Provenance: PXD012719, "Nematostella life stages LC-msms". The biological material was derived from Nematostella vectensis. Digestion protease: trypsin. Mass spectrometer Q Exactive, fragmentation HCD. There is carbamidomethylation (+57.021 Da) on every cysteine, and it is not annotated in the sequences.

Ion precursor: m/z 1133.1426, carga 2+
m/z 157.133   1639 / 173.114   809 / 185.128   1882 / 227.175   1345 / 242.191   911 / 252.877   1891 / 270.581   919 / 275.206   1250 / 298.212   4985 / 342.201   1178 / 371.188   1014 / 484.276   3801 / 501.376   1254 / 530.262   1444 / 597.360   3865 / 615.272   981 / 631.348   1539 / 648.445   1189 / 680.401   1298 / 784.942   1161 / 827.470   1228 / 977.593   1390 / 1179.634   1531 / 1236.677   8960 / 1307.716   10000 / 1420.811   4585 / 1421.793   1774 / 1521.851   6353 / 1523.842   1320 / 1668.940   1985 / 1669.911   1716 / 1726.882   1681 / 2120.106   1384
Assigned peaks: 157.133 = a2, 185.128 = b2, 227.175 = internal IL, 275.206 = y2, 298.212 = b3, 342.201 = internal LLD, 501.376 = y4, 597.360 = b6, 648.445 = y5, 827.470 = b8-H2O, 977.593 = y8, 1236.677 = y11, 1307.716 = y12, 1420.811 = y13, 1521.851 = y14, 1668.940 = y15
Best candidate: AILLDAFTIAGSDEVTFILKK
Confidence in the match: very high, 99%
Calculated monoisotopic mass: 2264.2668 Da
Matched intensity: 68%
Backbone bonds with an ion: 11 of 20
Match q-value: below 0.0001
Residues whose order the peaks leave open: A1-I2, L4-A6, G11-D13, E14-T16